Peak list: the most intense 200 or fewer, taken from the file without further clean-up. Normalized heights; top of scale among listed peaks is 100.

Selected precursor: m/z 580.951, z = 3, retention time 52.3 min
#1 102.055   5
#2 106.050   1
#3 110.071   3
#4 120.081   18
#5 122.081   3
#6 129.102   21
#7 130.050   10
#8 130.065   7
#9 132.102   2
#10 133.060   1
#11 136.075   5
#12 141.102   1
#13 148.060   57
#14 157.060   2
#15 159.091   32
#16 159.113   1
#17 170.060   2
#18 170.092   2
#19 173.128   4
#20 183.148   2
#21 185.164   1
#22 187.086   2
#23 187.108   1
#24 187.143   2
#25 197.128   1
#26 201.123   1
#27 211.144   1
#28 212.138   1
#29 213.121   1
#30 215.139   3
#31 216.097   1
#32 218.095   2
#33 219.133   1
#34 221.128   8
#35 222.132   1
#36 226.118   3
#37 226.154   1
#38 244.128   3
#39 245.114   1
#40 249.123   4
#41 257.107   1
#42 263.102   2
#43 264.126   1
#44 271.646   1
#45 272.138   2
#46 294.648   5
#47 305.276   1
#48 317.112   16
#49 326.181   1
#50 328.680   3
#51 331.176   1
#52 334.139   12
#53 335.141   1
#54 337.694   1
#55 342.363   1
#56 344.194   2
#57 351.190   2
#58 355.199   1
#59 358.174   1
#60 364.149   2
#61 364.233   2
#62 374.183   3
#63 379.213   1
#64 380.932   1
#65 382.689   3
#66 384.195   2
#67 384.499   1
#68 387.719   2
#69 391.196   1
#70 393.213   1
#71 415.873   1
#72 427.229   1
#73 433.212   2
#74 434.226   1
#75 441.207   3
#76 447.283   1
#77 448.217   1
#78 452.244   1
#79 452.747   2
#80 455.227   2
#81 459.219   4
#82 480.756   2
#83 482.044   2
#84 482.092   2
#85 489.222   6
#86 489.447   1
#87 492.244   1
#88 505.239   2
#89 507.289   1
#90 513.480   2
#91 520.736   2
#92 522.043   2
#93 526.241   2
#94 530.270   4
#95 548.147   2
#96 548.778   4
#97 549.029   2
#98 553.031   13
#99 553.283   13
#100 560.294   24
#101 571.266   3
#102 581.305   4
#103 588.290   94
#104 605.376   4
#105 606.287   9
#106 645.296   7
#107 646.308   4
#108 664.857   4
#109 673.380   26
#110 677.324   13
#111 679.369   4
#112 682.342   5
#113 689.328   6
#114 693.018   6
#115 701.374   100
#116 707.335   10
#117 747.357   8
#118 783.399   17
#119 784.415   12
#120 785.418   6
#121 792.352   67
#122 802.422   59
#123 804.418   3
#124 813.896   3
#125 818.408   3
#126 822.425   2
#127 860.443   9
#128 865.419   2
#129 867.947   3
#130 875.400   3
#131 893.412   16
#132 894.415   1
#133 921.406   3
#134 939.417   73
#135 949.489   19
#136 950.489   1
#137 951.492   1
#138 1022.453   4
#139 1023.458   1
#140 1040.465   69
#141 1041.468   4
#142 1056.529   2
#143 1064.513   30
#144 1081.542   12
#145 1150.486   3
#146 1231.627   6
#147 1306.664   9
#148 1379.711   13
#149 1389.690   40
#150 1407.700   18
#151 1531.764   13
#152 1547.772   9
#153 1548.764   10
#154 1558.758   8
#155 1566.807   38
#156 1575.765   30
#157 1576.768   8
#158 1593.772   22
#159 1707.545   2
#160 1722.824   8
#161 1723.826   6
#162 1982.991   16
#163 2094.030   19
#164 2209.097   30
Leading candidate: NMRSVITFDKGGTWE
Match probability: 99%
PTMs: none; Chemical formula: C76H117N21O24S; Theoretical neutral mass: 1739.8301 Da; Matched intensity: 66%; Bond coverage: 10 of 14; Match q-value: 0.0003; From protein: Sortilin-related receptor (SORL1, A0AAA9TD06); Position in protein: 463-477; Organism: Bos taurus
Marked peaks: immonium E (102.055), immonium F (120.081), y1-H2O (130.050), y1 (148.060), immonium W (159.091), SV-CO internal (159.113), SV internal (187.108), IT-CO internal (187.143), IT-H2O internal (197.128), IT internal (215.139), GGT internal (216.097), a2 (218.095), TF-CO internal (221.128), TF-CO internal M+1 (222.132), DK internal (244.128), b4^2 (245.114), TF internal (249.123), FD internal (263.102), b5^2 (294.648), y2 (334.139), y2 M+1 (335.141), KGGT internal (344.194), b6^2 (351.190), DKGG internal (358.174), TFD internal (364.149), FDK internal (391.196), FDKG internal (448.217), b4 (489.222), TFDK internal (492.244), y9^2 (520.736), a5 (560.294), b5-NH3 (571.266), b5 (588.290), a6 (673.380), y6 (677.324), b6 (701.374), b7-H2O (784.415), b7-H2O M+1 (785.418), y7 (792.352), b7 (802.422), y14^2 (813.896), y8-H2O (921.406), y8 (939.417), b8 (949.489), b8 M+1 (950.489), b8 M+2 (951.492), y9-H2O (1022.453), y9-H2O M+1 (1023.458), y9 (1040.465), y9 M+1 (1041.468), b9 (1064.513), b11-H2O (1231.627), b12 (1306.664), a13 (1379.711), b13-H2O (1389.690), b13 (1407.700), b14-H2O (1575.765), b14-H2O M+1 (1576.768), b14 (1593.772)

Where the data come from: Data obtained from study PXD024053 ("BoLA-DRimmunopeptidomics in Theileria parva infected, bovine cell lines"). Taxonomy: Bos taurus. There was no protease digestion in this experiment.